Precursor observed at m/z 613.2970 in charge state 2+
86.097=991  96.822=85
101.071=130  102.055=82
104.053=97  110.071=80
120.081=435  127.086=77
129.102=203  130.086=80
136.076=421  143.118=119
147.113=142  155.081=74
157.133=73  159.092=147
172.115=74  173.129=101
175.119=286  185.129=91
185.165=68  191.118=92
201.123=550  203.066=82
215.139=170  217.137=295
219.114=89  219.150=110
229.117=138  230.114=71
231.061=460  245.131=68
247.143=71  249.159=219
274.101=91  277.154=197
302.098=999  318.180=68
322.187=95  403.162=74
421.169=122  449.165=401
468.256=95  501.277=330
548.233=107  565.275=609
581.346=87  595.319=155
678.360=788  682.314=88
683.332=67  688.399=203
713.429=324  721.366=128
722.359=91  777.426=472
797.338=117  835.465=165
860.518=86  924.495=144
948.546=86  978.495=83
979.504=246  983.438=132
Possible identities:
- DDAFVLGM[Oxidation]VSR (confidence 0.99)
PTMs: oxidation on M8
Elemental formula: C52H84N14O18S
Theoretical neutral mass: 1224.5809 Da
Precursor error: -1.2 ppm
Bond coverage: 6 of 10
Precursor neutral mass: 1224.579 Da
Residues whose order the peaks leave open: G7-S10
Annotated peaks: [(86.097, "Imm-L/I"), (104.053, "Imm-M"), (120.081, "Imm-F"), (175.119, "y1"), (191.118, "internal-AF-CO"), (203.066, "a2"), (219.114, "internal-AF"), (219.150, "internal-FV-CO"), (231.061, "b2"), (247.143, "internal-FV"), (274.101, "a3"), (302.098, "b3"), (318.180, "internal-AFV"), (421.169, "a4"), (449.165, "b4"), (501.277, "y5-CH4SO"), (548.233, "b5"), (565.275, "y5"), (678.360, "y6"), (713.429, "y7-CH4SO"), (777.426, "y7"), (924.495, "y8")]

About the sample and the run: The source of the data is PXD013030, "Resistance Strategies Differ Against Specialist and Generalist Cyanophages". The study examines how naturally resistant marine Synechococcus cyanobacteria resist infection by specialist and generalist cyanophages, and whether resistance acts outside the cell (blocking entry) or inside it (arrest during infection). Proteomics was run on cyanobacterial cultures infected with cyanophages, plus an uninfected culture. Conditions of this sample: organism: Synechococcus; treatment: cyanophage infection. Proteins were digested with trypsin. Setup: Q Exactive, HCD.